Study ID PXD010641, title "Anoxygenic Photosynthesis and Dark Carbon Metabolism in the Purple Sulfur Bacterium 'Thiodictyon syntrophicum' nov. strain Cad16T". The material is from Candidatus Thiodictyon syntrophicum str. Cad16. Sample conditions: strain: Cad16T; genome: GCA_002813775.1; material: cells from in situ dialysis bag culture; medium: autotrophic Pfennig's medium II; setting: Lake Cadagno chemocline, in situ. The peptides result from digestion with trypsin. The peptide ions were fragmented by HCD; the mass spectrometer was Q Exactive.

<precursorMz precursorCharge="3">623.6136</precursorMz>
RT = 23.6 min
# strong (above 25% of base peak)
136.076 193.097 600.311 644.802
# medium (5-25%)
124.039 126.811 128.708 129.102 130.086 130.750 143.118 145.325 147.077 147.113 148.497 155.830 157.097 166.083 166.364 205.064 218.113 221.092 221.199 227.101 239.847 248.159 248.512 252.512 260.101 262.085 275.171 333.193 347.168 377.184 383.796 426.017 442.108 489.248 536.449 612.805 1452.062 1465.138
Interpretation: GYGM(ox)GVAGEGM(ox)NITHSQK
Estimated probability: 90%
Theoretical neutral mass: 1867.8193 Da
Explained intensity: 55%
Backbone bonds with an ion: 5 of 17
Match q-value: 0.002
Source protein: Pyruvate dehydrogenase E1 component (THSYN_01165, A0A2K8U295)
Protein positions: 391-408
Taxon: Candidatus Thiodictyon
Marked peaks: 129.102 y1-H2O | 130.086 y1-NH3 | 136.076 Imm-Y | 147.113 y1 | 157.097 internal GV | 193.097 a2 | 205.064 internal GM(ox) | 221.092 b2 | 260.101 b3-H2O | 262.085 internal M(ox)N | 275.171 y2 | 600.311 y5 | 612.805 y12-CH4SO++ | 644.802 y12++